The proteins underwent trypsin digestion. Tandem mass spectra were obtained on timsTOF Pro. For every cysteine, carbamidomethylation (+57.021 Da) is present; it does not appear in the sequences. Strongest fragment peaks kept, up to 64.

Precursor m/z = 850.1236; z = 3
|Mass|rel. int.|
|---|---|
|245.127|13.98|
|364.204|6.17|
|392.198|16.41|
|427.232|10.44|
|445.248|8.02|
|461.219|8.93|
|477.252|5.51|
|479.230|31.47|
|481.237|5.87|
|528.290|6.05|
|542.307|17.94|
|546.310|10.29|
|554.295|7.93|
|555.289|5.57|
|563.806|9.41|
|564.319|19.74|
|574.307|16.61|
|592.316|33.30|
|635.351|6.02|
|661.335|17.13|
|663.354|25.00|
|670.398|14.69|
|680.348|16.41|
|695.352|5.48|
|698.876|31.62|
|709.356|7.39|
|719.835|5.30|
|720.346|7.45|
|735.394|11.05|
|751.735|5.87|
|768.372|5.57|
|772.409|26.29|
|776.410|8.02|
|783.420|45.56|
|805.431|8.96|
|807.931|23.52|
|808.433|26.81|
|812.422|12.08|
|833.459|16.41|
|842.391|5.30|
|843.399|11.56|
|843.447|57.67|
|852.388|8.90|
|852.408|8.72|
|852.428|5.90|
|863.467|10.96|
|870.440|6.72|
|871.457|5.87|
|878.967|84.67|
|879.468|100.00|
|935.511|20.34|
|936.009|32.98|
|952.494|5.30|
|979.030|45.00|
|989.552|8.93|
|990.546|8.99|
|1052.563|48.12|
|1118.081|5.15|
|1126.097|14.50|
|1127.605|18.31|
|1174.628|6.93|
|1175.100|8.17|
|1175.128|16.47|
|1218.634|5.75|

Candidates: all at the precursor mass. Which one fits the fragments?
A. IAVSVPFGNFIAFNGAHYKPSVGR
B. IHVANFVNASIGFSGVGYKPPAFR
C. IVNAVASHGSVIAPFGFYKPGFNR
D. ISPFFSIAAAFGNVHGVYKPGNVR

Option: D; peptide: ISPFFSIAAAFGNVHGVYKPGNVR.

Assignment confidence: 0.99
Labelled peaks: {"y5": 542.307, "y6": 670.398, "y7": 833.459, "y9": 989.552, "y10++": 563.806, "y13++": 698.876, "y14++": 772.409, "y15++": 807.931, "y16++": 843.447, "y17++": 878.967, "y18++": 935.511, "y19++": 979.030, "y21++": 1126.097, "y22++": 1174.628, "y22+++": 783.420, "y23+++": 812.422, "b4": 445.248, "b5": 592.316, "b8": 863.467, "b20++": 1052.563, "y10-NH3++": 555.289, "y17-NH3++": 870.440, "b4-H2O": 427.232, "b5-H2O": 574.307, "b6-H2O": 661.335, "a5": 564.319, "int(PF)": 245.127, "int(PFF)": 392.198, "int(SPFF)": 479.230, "int(PFFSIA)": 663.354, "y15++ M+1": 808.433, "y17++ M+1": 879.468, "y18++ M+1": 936.009, "y22++ M+1": 1175.128}